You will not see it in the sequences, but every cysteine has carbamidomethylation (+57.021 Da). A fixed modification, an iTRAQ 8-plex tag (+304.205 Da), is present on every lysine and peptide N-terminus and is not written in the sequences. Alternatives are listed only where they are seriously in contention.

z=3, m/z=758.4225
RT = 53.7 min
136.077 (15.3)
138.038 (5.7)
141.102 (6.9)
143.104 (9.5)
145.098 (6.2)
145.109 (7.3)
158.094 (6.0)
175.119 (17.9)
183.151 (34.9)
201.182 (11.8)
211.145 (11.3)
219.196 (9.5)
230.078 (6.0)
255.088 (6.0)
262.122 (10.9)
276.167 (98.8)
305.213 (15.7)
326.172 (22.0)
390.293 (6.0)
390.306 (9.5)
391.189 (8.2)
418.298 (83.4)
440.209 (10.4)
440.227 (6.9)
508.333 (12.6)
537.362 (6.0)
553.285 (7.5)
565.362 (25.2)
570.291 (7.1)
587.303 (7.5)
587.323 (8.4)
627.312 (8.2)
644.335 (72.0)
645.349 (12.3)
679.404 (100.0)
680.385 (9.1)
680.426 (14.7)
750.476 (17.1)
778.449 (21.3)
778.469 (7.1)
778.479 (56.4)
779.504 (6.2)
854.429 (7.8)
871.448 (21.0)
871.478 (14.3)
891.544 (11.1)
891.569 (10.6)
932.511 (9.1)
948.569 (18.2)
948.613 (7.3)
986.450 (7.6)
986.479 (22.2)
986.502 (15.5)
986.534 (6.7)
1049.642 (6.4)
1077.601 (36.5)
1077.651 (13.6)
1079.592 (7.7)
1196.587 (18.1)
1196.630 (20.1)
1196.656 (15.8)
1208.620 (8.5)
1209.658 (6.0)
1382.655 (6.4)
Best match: IFNVLGEPIDNLGPVDTR (confident)
Modifications: only the fixed ones
Formula: C95[13C]7H165N26[15N]O31
Theoretical neutral mass: 2272.2370 Da
Mass error: +3.8 ppm
Matched intensity: 62%
Bond coverage: 14 of 17
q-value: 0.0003
Order taken from the database: P8-I9, N11-L12, P14-V15
Peak labels: 679.40 is b3 | 276.17 is y2 | 418.30 is b1 | 644.34 is y6 | 778.48 is b4 | 183.15 is int. PI-CO | 565.36 is b2 | 986.48 is y9 | 326.17 is int. PID | 1196.63 is y11 | 948.57 is b6 | 175.12 is y1 | 305.21 is intact tag | 871.48 is y8 | 211.15 is int. PI | 891.57 is b5 | 390.31 is a1 | 587.32 is y5 | 391.19 is y3 | 627.31 is y6-NH3 | 854.43 is y8-NH3 | 570.29 is y5-NH3 | 158.09 is y1-NH3 | 230.08 is int. DN | 537.36 is a2

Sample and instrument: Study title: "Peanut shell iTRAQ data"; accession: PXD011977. Source species: Arachis hypogaea. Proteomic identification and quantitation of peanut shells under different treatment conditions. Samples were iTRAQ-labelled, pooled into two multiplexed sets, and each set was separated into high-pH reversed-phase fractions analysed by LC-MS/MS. Experimental condition: run type: fraction series; material: shell; extract: high-pH reversed-phase peptide fraction; itraq channels: mixed treatment conditions. The proteins were cleaved with trypsin. Note that the instrument was TripleTOF 5600.